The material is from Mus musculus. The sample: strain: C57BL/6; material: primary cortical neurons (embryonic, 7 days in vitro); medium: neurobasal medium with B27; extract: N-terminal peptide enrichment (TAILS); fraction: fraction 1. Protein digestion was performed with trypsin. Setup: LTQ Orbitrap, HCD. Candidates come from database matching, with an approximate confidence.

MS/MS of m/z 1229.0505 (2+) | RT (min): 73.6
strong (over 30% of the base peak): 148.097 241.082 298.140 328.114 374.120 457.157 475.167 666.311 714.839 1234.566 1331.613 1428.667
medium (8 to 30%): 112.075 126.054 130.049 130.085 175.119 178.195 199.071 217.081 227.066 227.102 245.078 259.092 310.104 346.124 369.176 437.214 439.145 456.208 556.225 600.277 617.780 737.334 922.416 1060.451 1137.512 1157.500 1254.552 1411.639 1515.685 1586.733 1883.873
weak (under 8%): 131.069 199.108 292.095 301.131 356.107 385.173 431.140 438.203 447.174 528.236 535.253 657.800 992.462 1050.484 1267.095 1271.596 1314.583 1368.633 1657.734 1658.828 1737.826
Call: [Acetyl]-SEDTVPEAASPPPSQGQHYFDR
ID confidence: firm, 99%
Also possible: n/a
PTMs: acetylation on the N-terminus
Mass error: -0.7 ppm
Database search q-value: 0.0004
Observed mass: 2456.086 Da
Order not fixed by the main ion series: P6-A8, G16-Q17, F20-D21
Fragment assignments: 130.049 = b1 | 175.119 = y1 | 199.071 = internal DT-H2O | 199.108 = internal PE-CO | 217.081 = internal DT | 227.066 = internal ED-H2O | 227.102 = internal PE | 241.082 = b2-H2O | 245.078 = internal ED | 259.092 = b2 | 298.140 = internal PEA | 301.131 = internal HY | 346.124 = a3 | 356.107 = b3-H2O | 369.176 = internal PEAA | 374.120 = b3 | 437.214 = y3 | 447.174 = a4 | 456.208 = internal PEAAS | 457.157 = b4-H2O | 475.167 = b4 | 556.225 = b5-H2O | 600.277 = y4 | 657.800 = y11-NH3 2+ | 666.311 = y11 2+ | 714.839 = y12 2+ | 737.334 = y5 | 922.416 = y7 | 1050.484 = y8 | 1137.512 = y9 | 1234.566 = y10 | 1314.583 = y11-NH3 | 1331.613 = y11 | 1411.639 = y12-NH3 | 1428.667 = y12 | 1515.685 = y13 | 1586.733 = y14 | 1883.873 = y17